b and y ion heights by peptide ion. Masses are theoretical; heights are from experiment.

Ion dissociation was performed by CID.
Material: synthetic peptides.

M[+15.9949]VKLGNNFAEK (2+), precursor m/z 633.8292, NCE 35
-----
peak 247.111 I=104 <b2>
peak 273.159 I=4 <b5^2>
peak 276.155 I=75 <y2>
peak 330.181 I=14 <b6^2>
peak 347.193 I=100 <y3>
peak 375.206 I=101 <b3>
peak 387.202 I=28 <b7^2>
peak 390.188 I=20 <y7^2>
peak 446.730 I=119 <y8^2>
peak 488.290 I=290 <b4>
peak 494.261 I=72 <y4>
peak 496.255 I=34 <b9^2>
peak 510.777 I=608 <y9^2>
peak 545.312 I=46 <b5>
peak 560.311 I=91 <y10^2>
peak 560.776 I=91 <b10^2>
peak 608.304 I=80 <y5>
peak 659.354 I=31 <b6>
peak 722.347 I=95 <y6>
peak 773.397 I=57 <b7>
peak 779.368 I=999 <y7>
peak 892.452 I=987 <y8>
peak 920.466 I=57 <b8>
peak 991.503 I=105 <b9>
peak 1020.547 I=397 <y9>
peak 1119.616 I=34 <y10>
peak 1120.546 I=195 <b10>
-----

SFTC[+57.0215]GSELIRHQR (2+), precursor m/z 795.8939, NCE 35
-----
peak 235.108 I=24 <b2>
peak 303.178 I=222 <y2>
peak 336.155 I=89 <b3>
peak 411.756 I=193 <y6^2>
peak 440.236 I=999 <y3>
peak 476.278 I=55 <y7^2>
peak 496.186 I=38 <b4>
peak 548.305 I=279 <y9^2>
peak 553.208 I=141 <b5>
peak 576.279 I=63 <b10^2>
peak 596.338 I=170 <y4>
peak 628.320 I=218 <y10^2>
peak 640.240 I=145 <b6>
peak 678.844 I=291 <y11^2>
peak 708.838 I=377 <b12^2>
peak 709.422 I=194 <y5>
peak 752.378 I=960 <y12^2>
peak 769.282 I=284 <b7>
peak 822.506 I=252 <y6>
peak 882.366 I=109 <b8>
peak 951.548 I=29 <y7>
peak 995.450 I=42 <b9>
peak 1038.580 I=74 <y8>
peak 1095.602 I=36 <y9>
peak 1151.551 I=653 <b10>
peak 1255.632 I=16 <y10>
peak 1288.610 I=260 <b11>
peak 1416.669 I=676 <b12>
peak 1503.749 I=7 <y12>
-----

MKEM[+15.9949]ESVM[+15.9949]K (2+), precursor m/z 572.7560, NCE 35
-----
peak 240.628 I=72 <y4^2>
peak 260.143 I=276 <b2>
peak 294.148 I=212 <y2>
peak 305.149 I=14 <y5^2>
peak 333.135 I=10 <b5^2>
peak 389.185 I=185 <b3>
peak 393.217 I=97 <y3>
peak 426.186 I=158 <b7^2>
peak 443.188 I=178 <y7^2>
peak 480.249 I=539 <y4>
peak 499.703 I=402 <b8^2>
peak 507.236 I=619 <y8^2>
peak 536.221 I=260 <b4>
peak 609.291 I=260 <y5>
peak 665.263 I=322 <b5>
peak 752.295 I=128 <b6>
peak 756.327 I=317 <y6>
peak 851.364 I=224 <b7>
peak 885.369 I=999 <y7>
peak 998.399 I=362 <b8>
peak 1013.464 I=71 <y8>
-----

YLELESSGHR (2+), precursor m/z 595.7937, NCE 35
-----
peak 175.119 I=25 <y1>
peak 272.135 I=7 <y5^2>
peak 277.155 I=359 <b2>
peak 312.178 I=44 <y2>
peak 336.657 I=10 <y6^2>
peak 369.199 I=176 <y3>
peak 393.199 I=27 <y7^2>
peak 406.197 I=331 <b3>
peak 456.231 I=378 <y4>
peak 457.720 I=397 <y8^2>
peak 514.262 I=263 <y9^2>
peak 519.281 I=152 <b4>
peak 543.263 I=893 <y5>
peak 648.324 I=118 <b5>
peak 672.306 I=767 <y6>
peak 735.356 I=71 <b6>
peak 785.390 I=781 <y7>
peak 822.388 I=27 <b7>
peak 879.409 I=22 <b8>
peak 914.433 I=999 <y8>
peak 1016.468 I=96 <b9>
peak 1027.517 I=31 <y9>
-----

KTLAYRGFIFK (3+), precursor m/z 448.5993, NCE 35
-----
peak 147.113 I=46 <y1>
peak 172.121 I=1 <b3^2>
peak 204.136 I=1 <y3^2>
peak 230.150 I=7 <b2>
peak 277.670 I=9 <y4^2>
peak 289.171 I=1 <b5^2>
peak 294.181 I=54 <y2>
peak 306.181 I=1 <y5^2>
peak 343.234 I=2 <b3>
peak 367.221 I=7 <b6^2>
peak 384.232 I=5 <y6^2>
peak 395.732 I=1 <b7^2>
peak 407.265 I=10 <y3>
peak 414.271 I=6 <b4>
peak 465.763 I=42 <y7^2>
peak 469.266 I=7 <b8^2>
peak 501.282 I=104 <y8^2>
peak 525.808 I=66 <b9^2>
peak 554.334 I=5 <y4>
peak 557.824 I=917 <y9^2>
peak 577.334 I=22 <b5>
peak 599.343 I=275 <b10^2>
peak 608.348 I=999 <y10^2>
peak 611.355 I=23 <y5>
peak 733.436 I=1 <b6>
peak 767.456 I=3 <y6>
peak 790.457 I=1 <b7>
peak 930.520 I=5 <y7>
peak 937.525 I=2 <b8>
peak 1001.557 I=12 <y8>
peak 1050.609 I=2 <b9>
peak 1114.641 I=1 <y9>
-----

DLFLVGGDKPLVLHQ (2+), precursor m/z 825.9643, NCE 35
-----
peak 229.118 I=1 <b2>
peak 284.135 I=123 <y2>
peak 376.187 I=428 <b3>
peak 397.219 I=118 <y3>
peak 417.763 I=7 <y7^2>
peak 473.256 I=22 <b9^2>
peak 475.277 I=42 <y8^2>
peak 489.271 I=336 <b4>
peak 496.288 I=50 <y4>
peak 532.298 I=52 <y10^2>
peak 578.324 I=12 <b11^2>
peak 581.833 I=116 <y11^2>
peak 588.339 I=220 <b5>
peak 609.372 I=26 <y5>
peak 627.858 I=43 <b12^2>
peak 638.375 I=101 <y12^2>
peak 645.361 I=72 <b6>
peak 684.400 I=48 <b13^2>
peak 702.382 I=64 <b7>
peak 706.425 I=221 <y6>
peak 711.909 I=165 <y13^2>
peak 752.930 I=959 <b14^2>
peak 768.451 I=225 <y14^2>
peak 817.409 I=452 <b8>
peak 834.520 I=183 <y7>
peak 945.504 I=54 <b9>
peak 949.547 I=69 <y8>
peak 1006.568 I=207 <y9>
peak 1042.557 I=13 <b10>
peak 1063.589 I=999 <y10>
peak 1155.641 I=77 <b11>
peak 1162.658 I=346 <y11>
peak 1254.709 I=265 <b12>
peak 1275.742 I=71 <y12>
peak 1367.793 I=570 <b13>
peak 1422.810 I=12 <y13>
peak 1504.852 I=22 <b14>
-----

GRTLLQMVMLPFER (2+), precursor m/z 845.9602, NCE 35
-----
peak 304.162 I=18 <y2>
peak 315.178 I=27 <b3>
peak 428.262 I=56 <b4>
peak 446.241 I=39 <y7^2>
peak 450.260 I=34 <b8^2>
peak 451.230 I=33 <y3>
peak 541.346 I=84 <b5>
peak 548.283 I=637 <y4>
peak 572.323 I=48 <b10^2>
peak 632.333 I=30 <y10^2>
peak 661.367 I=315 <y5>
peak 669.404 I=198 <b6>
peak 694.383 I=112 <b12^2>
peak 739.399 I=94 <y12^2>
peak 792.407 I=600 <y6>
peak 800.445 I=412 <b7>
peak 817.449 I=452 <y13^2>
peak 891.476 I=393 <y7>
peak 899.513 I=182 <b8>
peak 1022.516 I=501 <y8>
peak 1030.554 I=466 <b9>
peak 1143.638 I=999 <b10>
peak 1150.575 I=429 <y9>
peak 1240.690 I=10 <b11>
peak 1263.659 I=275 <y10>
peak 1376.743 I=135 <y11>
peak 1387.759 I=119 <b12>
peak 1477.791 I=249 <y12>
peak 1516.802 I=603 <b13>
-----

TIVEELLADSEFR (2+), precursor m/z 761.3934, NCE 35
-----
peak 215.139 I=7 <b2>
peak 314.207 I=24 <b3>
peak 322.187 I=154 <y2>
peak 362.667 I=1 <y6^2>
peak 419.209 I=4 <y7^2>
peak 443.250 I=32 <b4>
peak 451.230 I=122 <y3>
peak 475.751 I=2 <y8^2>
peak 538.262 I=286 <y4>
peak 540.272 I=15 <y9^2>
peak 572.293 I=79 <b5>
peak 604.793 I=9 <y10^2>
peak 653.289 I=840 <y5>
peak 654.328 I=239 <y11^2>
peak 685.377 I=243 <b6>
peak 710.870 I=15 <y12^2>
peak 724.326 I=999 <y6>
peak 798.461 I=356 <b7>
peak 837.410 I=458 <y7>
peak 869.498 I=355 <b8>
peak 950.494 I=181 <y8>
peak 984.525 I=213 <b9>
peak 1071.557 I=149 <b10>
peak 1079.537 I=123 <y9>
peak 1200.599 I=55 <b11>
peak 1208.579 I=120 <y10>
peak 1307.648 I=151 <y11>
peak 1347.668 I=66 <b12>
-----

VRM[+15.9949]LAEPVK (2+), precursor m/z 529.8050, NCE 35
-----
peak 246.181 I=35 <y2>
peak 256.177 I=40 <b2>
peak 294.170 I=3 <b5^2>
peak 343.234 I=721 <y3>
peak 358.692 I=25 <b6^2>
peak 402.220 I=2 <y7^2>
peak 403.212 I=18 <b3>
peak 407.218 I=196 <b7^2>
peak 456.752 I=135 <b8^2>
peak 472.277 I=47 <y4>
peak 480.271 I=48 <y8^2>
peak 516.296 I=65 <b4>
peak 543.314 I=33 <y5>
peak 587.333 I=125 <b5>
peak 656.398 I=21 <y6>
peak 716.376 I=999 <b6>
peak 803.433 I=60 <y7>
peak 813.429 I=29 <b7>
peak 912.497 I=542 <b8>
-----

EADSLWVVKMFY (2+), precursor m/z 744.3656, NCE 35
-----
peak 316.114 I=35 <b3>
peak 329.150 I=286 <y2>
peak 393.715 I=1 <y6^2>
peak 403.146 I=19 <b4>
peak 460.190 I=128 <y3>
peak 486.754 I=1 <y7^2>
peak 514.774 I=108 <b9^2>
peak 516.230 I=184 <b5>
peak 543.296 I=5 <y8^2>
peak 580.294 I=236 <b10^2>
peak 586.812 I=15 <y9^2>
peak 588.285 I=999 <y4>
peak 644.326 I=16 <y10^2>
peak 653.829 I=541 <b11^2>
peak 679.844 I=9 <y11^2>
peak 687.353 I=549 <y5>
peak 702.309 I=290 <b6>
peak 786.422 I=514 <y6>
peak 801.378 I=284 <b7>
peak 900.446 I=557 <b8>
peak 972.501 I=645 <y7>
peak 1028.541 I=194 <b9>
peak 1085.585 I=31 <y8>
peak 1159.582 I=714 <b10>
peak 1172.617 I=24 <y9>
peak 1287.644 I=16 <y10>
peak 1306.650 I=267 <b11>
peak 1358.681 I=7 <y11>
-----

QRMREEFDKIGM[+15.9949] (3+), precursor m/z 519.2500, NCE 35
-----
peak 166.053 I=251 <y1>
peak 223.075 I=234 <y2>
peak 285.167 I=42 <b2>
peak 286.658 I=93 <b4^2>
peak 290.144 I=4 <y5^2>
peak 336.159 I=67 <y3>
peak 351.179 I=132 <b5^2>
peak 363.678 I=43 <y6^2>
peak 415.701 I=213 <b6^2>
peak 416.207 I=168 <b3>
peak 428.199 I=71 <y7^2>
peak 464.254 I=442 <y4>
peak 489.235 I=183 <b7^2>
peak 546.748 I=999 <b8^2>
peak 570.771 I=53 <y9^2>
peak 572.309 I=54 <b4>
peak 579.281 I=112 <y5>
peak 610.796 I=590 <b9^2>
peak 636.292 I=97 <y10^2>
peak 667.338 I=414 <b10^2>
peak 695.848 I=611 <b11^2>
peak 701.351 I=15 <b5>
peak 714.342 I=11 <y11^2>
peak 726.349 I=169 <y6>
peak 830.394 I=9 <b6>
peak 855.392 I=69 <y7>
peak 977.462 I=3 <b7>
peak 984.434 I=15 <y8>
peak 1092.489 I=13 <b8>
peak 1140.535 I=1 <y9>
peak 1220.584 I=1 <b9>
peak 1271.576 I=1 <y10>
-----

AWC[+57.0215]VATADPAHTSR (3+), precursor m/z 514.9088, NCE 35
-----
peak 175.119 I=8 <y1>
peak 182.103 I=1 <y3^2>
peak 250.632 I=7 <y4^2>
peak 258.124 I=153 <b2>
peak 262.151 I=4 <y2>
peak 286.151 I=3 <y5^2>
peak 334.677 I=81 <y6^2>
peak 363.199 I=12 <y3>
peak 392.191 I=56 <y7^2>
peak 418.154 I=133 <b3>
peak 427.709 I=77 <y8^2>
peak 478.233 I=107 <y9^2>
peak 500.258 I=17 <y4>
peak 563.286 I=277 <y11^2>
peak 571.295 I=5 <y5>
peak 588.260 I=27 <b5>
peak 590.764 I=1 <b11^2>
peak 641.288 I=3 <b12^2>
peak 643.301 I=999 <y12^2>
peak 668.347 I=67 <y6>
peak 684.804 I=4 <b13^2>
peak 689.308 I=21 <b6>
peak 736.341 I=9 <y13^2>
peak 760.345 I=9 <b7>
peak 783.374 I=10 <y7>
peak 854.411 I=14 <y8>
peak 875.372 I=9 <b8>
peak 955.459 I=3 <y9>
peak 972.424 I=1 <b9>
peak 1026.496 I=3 <y10>
peak 1043.462 I=1 <b10>
-----

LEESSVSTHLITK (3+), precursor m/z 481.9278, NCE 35
-----
peak 147.113 I=3 <y1>
peak 181.126 I=1 <y3^2>
peak 243.134 I=142 <b2>
peak 248.160 I=10 <y2>
peak 306.197 I=6 <y5^2>
peak 356.721 I=10 <y6^2>
peak 361.245 I=8 <y3>
peak 372.177 I=16 <b3>
peak 400.237 I=30 <y7^2>
peak 449.771 I=20 <y8^2>
peak 459.209 I=9 <b4>
peak 474.329 I=10 <y4>
peak 493.287 I=20 <y9^2>
peak 536.803 I=108 <y10^2>
peak 542.269 I=5 <b10^2>
peak 546.241 I=4 <b5>
peak 598.812 I=3 <b11^2>
peak 601.325 I=999 <y11^2>
peak 611.388 I=12 <y5>
peak 645.309 I=3 <b6>
peak 649.335 I=8 <b12^2>
peak 665.846 I=143 <y12^2>
peak 712.435 I=11 <y6>
peak 732.341 I=1 <b7>
peak 799.467 I=29 <y7>
peak 833.389 I=1 <b8>
peak 898.536 I=6 <y8>
peak 970.448 I=1 <b9>
peak 985.568 I=2 <y9>
peak 1072.600 I=1 <y10>
peak 1083.532 I=1 <b10>
-----